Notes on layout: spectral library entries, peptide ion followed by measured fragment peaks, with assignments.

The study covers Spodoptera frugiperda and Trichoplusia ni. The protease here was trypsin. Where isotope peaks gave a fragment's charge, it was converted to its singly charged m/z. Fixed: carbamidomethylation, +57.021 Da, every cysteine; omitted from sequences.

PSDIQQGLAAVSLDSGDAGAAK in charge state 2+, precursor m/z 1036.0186
1) 129.103[10] <y1-H2O>
2) 147.113[12] <y1>
3) 185.092[10] <b2>
4) 201.124[8] <y2-NH3>
5) 218.150[13] <y2>
6) 242.150[11] <internal IQ>
7) 257.125[9] <internal QQ>
8) 282.109[19] <b3-H2O>
9) 300.119[100] <b3>
10) 303.101[7]
11) 346.209[20] <y4>
12) 385.209[46] <a4>
13) 410.210[9]
14) 411.151[11]
15) 413.204[35] <b4>
16) 416.184[8]
17) 417.246[46] <y5>
18) 430.231[11]
19) 487.222[16]
20) 532.271[8] <y6>
21) 541.261[29] <b5>
22) 558.292[9]
23) 589.296[12] <y7>
24) 669.319[12] <b6>
25) 676.327[41] <y8>
26) 791.352[22] <y9>
27) 811.433[9]
28) 904.436[13] <y10>
29) 910.463[9] <b9>
30) 953.530[27]
31) 981.497[8] <b10>
32) 991.469[54] <y11>
33) 1017.529[18]
34) 1090.538[26] <y12>
35) 1161.575[33] <y13>
36) 1232.612[40] <y14>
37) 1345.699[10] <y15>
38) 1402.718[33] <y16>
39) 1513.753[12] <y17-NH3>
40) 1530.779[8] <y17>
Probability: 0.99

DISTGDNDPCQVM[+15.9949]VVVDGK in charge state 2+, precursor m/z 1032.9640
1) 129.102[24] <y1-H2O>
2) 147.113[14] <y1>
3) 171.077[12] <internal ST-H2O>
4) 186.124[12] <y2-H2O>
5) 189.087[10] <internal ST>
6) 201.123[80] <a2>
7) 204.134[90] <y2>
8) 227.102[16]
9) 229.118[36] <b2>
10) 258.090[16] <internal PC>
11) 275.118[10]
12) 298.140[22] <b3-H2O>
13) 316.151[12] <b3>
14) 319.161[100] <y3>
15) 346.179[11] <internal VM[+15.9949]V>
16) 359.157[36]
17) 361.136[11] <internal STGD>
18) 375.167[20] <internal QVM[+15.9949]>
19) 386.148[41] <internal PCQ>
20) 399.190[12] <b4-H2O>
21) 402.125[15] <internal GDND>
22) 416.179[13]
23) 418.230[81] <y4>
24) 485.218[28] <internal PCQV>
25) 503.173[22]
26) 517.298[60] <y5>
27) 555.168[10]
28) 568.255[11]
29) 590.203[17]
30) 616.369[20] <y6>
31) 632.253[19] <internal PCQVM[+15.9949]>
32) 699.403[24] <y7-CH4SO>
33) 731.323[24] <internal PCQVM[+15.9949]V>
34) 763.402[33] <y7>
35) 798.471[11] <y8-CH4SO>
36) 830.390[20]
37) 862.471[14] <y8>
38) 1044.488[11]
39) 1183.614[58] <y11-CH4SO>
40) 1247.612[85] <y11>
Probability: 0.99